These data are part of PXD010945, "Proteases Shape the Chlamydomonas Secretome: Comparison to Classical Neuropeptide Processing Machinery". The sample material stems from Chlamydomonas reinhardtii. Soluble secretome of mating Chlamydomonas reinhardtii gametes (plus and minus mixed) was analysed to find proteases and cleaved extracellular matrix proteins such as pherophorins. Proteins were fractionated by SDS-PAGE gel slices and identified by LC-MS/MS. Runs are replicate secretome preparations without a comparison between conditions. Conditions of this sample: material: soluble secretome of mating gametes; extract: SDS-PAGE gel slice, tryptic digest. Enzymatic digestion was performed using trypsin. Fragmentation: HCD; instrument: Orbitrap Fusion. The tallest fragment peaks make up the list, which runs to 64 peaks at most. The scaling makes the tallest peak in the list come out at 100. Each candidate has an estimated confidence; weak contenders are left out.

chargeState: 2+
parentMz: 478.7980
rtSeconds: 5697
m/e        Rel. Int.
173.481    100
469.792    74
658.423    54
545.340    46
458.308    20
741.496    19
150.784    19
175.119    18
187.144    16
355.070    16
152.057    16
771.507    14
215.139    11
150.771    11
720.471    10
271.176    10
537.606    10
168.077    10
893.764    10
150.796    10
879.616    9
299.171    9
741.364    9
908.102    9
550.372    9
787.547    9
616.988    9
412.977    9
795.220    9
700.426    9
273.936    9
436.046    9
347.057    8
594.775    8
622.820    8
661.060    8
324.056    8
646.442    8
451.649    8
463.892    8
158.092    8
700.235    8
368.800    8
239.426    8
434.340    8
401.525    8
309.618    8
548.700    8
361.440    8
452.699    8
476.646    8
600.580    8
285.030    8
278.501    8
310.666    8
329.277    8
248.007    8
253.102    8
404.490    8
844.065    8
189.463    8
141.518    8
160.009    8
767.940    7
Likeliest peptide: QGILSGILR, 0.99
Molecular formula: C42H77N13O12
Error: -0.0 ppm
Matched intensity: 31%
Cleavages seen: 5 of 8
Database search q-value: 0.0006
Observed mass: 955.581 Da
Residues the ladder does not order: Q1-G2, G6-L8
Ions assigned:
- parent-H2O++, 469.792
- y6+, 658.423
- y5+, 545.340
- y4+, 458.308
- y1+, 175.119
- y7+, 771.507
- a3+, 271.176
- b2-H2O+, 168.077
- b3+, 299.171
- a2+, 158.092